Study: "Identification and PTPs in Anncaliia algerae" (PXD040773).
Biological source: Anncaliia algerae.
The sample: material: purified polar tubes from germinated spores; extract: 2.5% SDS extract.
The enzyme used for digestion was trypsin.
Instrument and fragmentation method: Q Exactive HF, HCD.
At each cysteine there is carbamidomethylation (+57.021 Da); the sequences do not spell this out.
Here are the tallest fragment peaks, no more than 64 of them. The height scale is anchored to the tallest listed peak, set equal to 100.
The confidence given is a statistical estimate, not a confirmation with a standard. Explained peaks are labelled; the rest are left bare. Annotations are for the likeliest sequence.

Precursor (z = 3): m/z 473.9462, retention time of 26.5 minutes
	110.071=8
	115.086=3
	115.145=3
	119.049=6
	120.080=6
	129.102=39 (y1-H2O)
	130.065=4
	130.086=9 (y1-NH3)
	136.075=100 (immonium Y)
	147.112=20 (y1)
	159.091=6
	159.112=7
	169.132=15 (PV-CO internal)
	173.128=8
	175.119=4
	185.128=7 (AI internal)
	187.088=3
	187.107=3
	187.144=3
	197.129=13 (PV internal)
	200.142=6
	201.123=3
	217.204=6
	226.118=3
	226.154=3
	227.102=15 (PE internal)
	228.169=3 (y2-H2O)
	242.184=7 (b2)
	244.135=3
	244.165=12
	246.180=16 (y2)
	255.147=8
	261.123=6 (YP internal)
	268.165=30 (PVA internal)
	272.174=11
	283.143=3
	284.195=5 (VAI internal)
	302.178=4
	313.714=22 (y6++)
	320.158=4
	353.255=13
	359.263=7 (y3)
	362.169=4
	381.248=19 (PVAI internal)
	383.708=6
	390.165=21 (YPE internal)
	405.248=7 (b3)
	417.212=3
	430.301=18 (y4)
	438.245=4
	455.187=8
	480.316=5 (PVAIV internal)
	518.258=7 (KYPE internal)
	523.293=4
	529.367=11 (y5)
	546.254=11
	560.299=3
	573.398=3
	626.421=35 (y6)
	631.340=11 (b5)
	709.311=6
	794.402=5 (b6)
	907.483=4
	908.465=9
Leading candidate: LKYPEYPVAIVK
Assignment confidence: 0.99
Mods: none; Formula: C70H110N14O17; Calculated monoisotopic mass: 1418.8173 Da; Explained intensity: 68%; Cleavages seen: 9 of 11; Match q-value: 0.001